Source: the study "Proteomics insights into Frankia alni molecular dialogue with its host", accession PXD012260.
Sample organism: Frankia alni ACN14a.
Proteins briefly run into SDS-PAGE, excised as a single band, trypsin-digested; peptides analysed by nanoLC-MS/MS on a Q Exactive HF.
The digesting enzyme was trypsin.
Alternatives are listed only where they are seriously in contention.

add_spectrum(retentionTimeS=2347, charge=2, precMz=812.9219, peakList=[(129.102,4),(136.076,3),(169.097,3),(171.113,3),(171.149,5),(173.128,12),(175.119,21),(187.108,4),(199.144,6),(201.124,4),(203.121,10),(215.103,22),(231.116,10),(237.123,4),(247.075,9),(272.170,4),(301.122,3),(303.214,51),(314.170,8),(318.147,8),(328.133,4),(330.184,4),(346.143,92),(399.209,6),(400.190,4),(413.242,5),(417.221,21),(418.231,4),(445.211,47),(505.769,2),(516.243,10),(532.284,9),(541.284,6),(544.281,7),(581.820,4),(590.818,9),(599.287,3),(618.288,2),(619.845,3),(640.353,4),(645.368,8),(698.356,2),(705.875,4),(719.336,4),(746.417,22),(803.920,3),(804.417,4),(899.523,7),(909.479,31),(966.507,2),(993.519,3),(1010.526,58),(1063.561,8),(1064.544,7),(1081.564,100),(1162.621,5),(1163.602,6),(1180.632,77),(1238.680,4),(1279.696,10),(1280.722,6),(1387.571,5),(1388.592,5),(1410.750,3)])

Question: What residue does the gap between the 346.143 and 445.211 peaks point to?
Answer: With a residue mass of 99.068, valine (V) matches the gap of 99.068.

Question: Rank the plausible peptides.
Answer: VDMVVATYTINDKR [99%]

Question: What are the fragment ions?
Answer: 136.076 -> imm Y, 171.113 -> int VA, 171.149 -> int VV-CO, 175.119 -> y1, 187.108 -> a2, 199.144 -> int VV, 203.121 -> int MV-CO, 215.103 -> b2, 231.116 -> int MV, 247.075 -> int DM, 303.214 -> y2, 318.147 -> a3, 328.133 -> b3-H2O, 330.184 -> int MVV, 346.143 -> b3, 445.211 -> b4, 505.769 -> y8++, 532.284 -> y4, 541.284 -> y9++, 544.281 -> b5, 581.820 -> y10-H2O++, 590.818 -> y10++, 640.353 -> y11++, 645.368 -> y5, 698.356 -> b7-H2O, 705.875 -> y12++, 746.417 -> y6, 803.920 -> prec-H2O++, 804.417 -> prec-H2O++ isotope, 909.479 -> y7, 1010.526 -> y8, 1063.561 -> y9-H2O, 1064.544 -> y9-NH3, 1081.564 -> y9, 1162.621 -> y10-H2O, 1163.602 -> y10-NH3, 1180.632 -> y10, 1279.696 -> y11, 1410.750 -> y12